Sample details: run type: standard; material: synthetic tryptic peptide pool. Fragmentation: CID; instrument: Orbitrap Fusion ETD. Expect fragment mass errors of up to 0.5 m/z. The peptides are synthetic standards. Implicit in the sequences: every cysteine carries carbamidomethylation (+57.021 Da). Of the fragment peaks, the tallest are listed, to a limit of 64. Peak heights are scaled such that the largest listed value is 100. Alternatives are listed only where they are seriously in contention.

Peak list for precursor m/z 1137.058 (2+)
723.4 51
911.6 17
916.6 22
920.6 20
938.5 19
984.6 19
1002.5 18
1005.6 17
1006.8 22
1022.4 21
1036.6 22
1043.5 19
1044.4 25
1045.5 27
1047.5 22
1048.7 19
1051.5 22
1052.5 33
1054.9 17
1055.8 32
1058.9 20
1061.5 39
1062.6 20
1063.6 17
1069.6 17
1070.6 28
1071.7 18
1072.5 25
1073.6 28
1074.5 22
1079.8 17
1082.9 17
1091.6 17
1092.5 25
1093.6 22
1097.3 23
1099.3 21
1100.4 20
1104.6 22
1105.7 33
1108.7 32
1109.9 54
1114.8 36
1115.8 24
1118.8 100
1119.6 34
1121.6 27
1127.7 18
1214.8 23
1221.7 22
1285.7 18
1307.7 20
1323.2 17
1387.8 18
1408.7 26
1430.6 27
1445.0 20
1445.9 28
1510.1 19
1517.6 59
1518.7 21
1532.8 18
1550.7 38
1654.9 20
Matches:
#1 LETLSLVSCFANNTPLEHLD (moderate)
Marked peaks: 1517.6 y13, 723.4 y6, 1550.7 b14, 1052.5 y9, 1430.6 y12, 1221.7 b11, 1518.7 y13 13C, 938.5 y8